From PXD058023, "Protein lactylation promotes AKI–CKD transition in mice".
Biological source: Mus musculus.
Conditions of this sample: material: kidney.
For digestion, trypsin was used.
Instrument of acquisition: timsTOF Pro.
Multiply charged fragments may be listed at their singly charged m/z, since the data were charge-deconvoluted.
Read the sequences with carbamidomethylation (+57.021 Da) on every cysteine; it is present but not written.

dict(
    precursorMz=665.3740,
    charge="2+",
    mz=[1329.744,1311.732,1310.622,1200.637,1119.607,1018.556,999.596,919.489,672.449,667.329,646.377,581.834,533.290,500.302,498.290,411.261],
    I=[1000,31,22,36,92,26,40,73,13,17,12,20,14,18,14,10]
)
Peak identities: {"533.290": "y4", "646.377": "y5", "919.489": "y7", "1018.556": "y8", "1119.607": "y9", "411.261": "b4", "498.290": "b5", "1329.744": "prec"}
Hits:
- PITVSWLK(+86.04)DGK [0.80]
- PITVSWLKDGK(+86.04) [0.10]
Too few site-determining ions to place the modification firmly.
Taxon: Mus musculus; Measured neutral mass: 1328.733 Da